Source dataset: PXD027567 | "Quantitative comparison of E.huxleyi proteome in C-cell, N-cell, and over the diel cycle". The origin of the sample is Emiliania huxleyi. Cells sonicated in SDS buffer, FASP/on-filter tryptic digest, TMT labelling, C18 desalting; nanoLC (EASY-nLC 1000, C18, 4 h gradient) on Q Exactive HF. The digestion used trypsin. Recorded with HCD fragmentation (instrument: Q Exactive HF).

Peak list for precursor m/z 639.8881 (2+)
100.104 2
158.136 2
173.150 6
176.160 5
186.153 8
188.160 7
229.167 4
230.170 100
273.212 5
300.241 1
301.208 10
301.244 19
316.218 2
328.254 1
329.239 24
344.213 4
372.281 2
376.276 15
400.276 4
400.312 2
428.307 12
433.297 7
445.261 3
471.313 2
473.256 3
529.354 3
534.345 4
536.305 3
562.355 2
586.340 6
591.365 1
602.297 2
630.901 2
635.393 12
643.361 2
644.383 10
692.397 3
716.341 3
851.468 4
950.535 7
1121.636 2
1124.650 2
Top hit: [TMT6plex]-VVTDTTGK[TMT6plex]
How sure: secure
Other possibilities: -
Modifications: a TMT 6/10/11-plex tag on the N-terminus and a TMT 6/10/11-plex tag on K8; Molecular formula: C50[13C]8H101N11[15N]2O18; Monoisotopic mass: 1277.7597 Da; Intensity explained: 68%; Bonds covered: 7 of 7; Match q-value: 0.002; Neutral mass: 1277.762 Da
Explained peaks: 230.170 (whole tag), 329.239 (b_1), 301.244 (a_1), 376.276 (y_1), 428.307 (b_2), 635.393 (y_4), 644.383 (b_4), 433.297 (y_2), 950.535 (y_7), 534.345 (y_3), 851.468 (y_6), 529.354 (b_3), 400.312 (a_2)